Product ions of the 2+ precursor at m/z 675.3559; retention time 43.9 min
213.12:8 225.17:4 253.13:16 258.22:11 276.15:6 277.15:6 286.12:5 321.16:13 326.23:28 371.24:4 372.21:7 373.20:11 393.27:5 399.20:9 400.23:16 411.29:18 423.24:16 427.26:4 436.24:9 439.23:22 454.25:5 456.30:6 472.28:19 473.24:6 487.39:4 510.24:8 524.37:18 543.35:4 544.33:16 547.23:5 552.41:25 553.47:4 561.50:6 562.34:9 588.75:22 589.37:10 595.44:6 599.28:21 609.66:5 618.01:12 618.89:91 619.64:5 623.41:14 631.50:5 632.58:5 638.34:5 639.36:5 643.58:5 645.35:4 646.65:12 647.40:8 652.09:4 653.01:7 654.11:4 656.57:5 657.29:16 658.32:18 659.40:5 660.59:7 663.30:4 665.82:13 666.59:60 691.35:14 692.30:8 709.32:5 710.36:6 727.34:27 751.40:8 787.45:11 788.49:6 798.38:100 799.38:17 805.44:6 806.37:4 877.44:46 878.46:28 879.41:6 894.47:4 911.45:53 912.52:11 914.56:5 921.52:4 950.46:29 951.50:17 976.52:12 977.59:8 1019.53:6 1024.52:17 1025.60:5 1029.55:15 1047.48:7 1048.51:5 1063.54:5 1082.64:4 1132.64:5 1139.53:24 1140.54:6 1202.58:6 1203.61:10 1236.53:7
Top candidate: LPDLLAQYDSSK 99%
Chemical formula: C60H96N14O21 | Calculated mass: 1348.6874 Da | Backbone bonds with an ion: 10 of 11 | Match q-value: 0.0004 | Precursor neutral mass: 1348.697 Da | Cleavage: one end was not made by the enzyme | Order not fixed by the main ion series: none
Fragment matches:
m/z 321.16: y_3
m/z 326.23: b_3
m/z 411.29: a_4
m/z 436.24: y_4
m/z 439.23: b_4
m/z 456.30: y_8++
m/z 524.37: a_5
m/z 552.41: b_5
m/z 553.47: b_5 iso1
m/z 595.44: a_6
m/z 599.28: y_5
m/z 618.89: y_11++
m/z 623.41: b_6
m/z 666.59: precursor-H2O++
m/z 709.32: y_6-H2O
m/z 710.36: y_6-NH3
m/z 727.34: y_6
m/z 751.40: b_7
m/z 798.38: y_7
m/z 799.38: y_7 iso1
m/z 894.47: y_8-NH3
m/z 911.45: y_8
m/z 912.52: y_8 iso1
m/z 914.56: b_8
m/z 1024.52: y_9
m/z 1025.60: y_9 iso1
m/z 1029.55: b_9
m/z 1139.53: y_10
m/z 1140.54: y_10 iso1
m/z 1203.61: b_11
m/z 1236.53: y_11

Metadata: Sample details: run type: standard; material: synthetic tryptic peptide pool. Recorded with CID fragmentation (instrument: Orbitrap Fusion ETD). Fragment masses are of low resolution, good to about 0.5 m/z. Sample: chemically synthesised peptides.